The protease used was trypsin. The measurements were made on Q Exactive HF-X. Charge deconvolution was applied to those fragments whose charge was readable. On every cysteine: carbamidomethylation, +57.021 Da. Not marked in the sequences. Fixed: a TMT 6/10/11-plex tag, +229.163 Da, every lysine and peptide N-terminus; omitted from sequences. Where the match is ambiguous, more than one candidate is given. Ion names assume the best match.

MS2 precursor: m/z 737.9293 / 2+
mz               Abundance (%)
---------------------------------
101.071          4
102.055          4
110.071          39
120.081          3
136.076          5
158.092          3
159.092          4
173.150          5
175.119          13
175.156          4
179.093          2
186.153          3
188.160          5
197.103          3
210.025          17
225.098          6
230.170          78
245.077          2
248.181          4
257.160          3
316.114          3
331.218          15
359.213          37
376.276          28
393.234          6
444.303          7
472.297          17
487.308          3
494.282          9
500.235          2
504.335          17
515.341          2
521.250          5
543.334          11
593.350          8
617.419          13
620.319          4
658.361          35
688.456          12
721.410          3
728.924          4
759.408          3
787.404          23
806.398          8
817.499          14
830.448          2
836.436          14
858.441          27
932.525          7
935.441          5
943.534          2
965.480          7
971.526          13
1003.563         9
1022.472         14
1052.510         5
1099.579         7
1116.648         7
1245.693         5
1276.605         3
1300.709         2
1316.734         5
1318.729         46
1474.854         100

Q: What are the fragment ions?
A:
376.276 y1
504.335 y2
617.419 y3
688.456 y4
817.499 y5
932.525 y6
1003.563 y7
1116.648 y8
359.213 b1
472.297 b2
543.334 b3
658.361 b4
787.404 b5
858.441 b6
971.526 b7
1099.579 b8
487.308 y2-NH3
331.218 a1
444.303 a2
515.341 a3
759.408 a5
830.448 a6
943.534 a7
728.924 parent-H2O++
1474.854 parent
316.114 internal ADE
101.071 imm Q
102.055 imm E
230.170 whole tag

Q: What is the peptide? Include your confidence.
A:
1. ELADEALQK (secure)

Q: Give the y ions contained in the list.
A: y1, y2, y3, y4, y5, y6, y7 and y8.

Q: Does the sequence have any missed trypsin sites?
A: No site was missed.

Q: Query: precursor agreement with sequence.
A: Compared with the calculated m/z (737.9295), the error amounts to -0.3 ppm.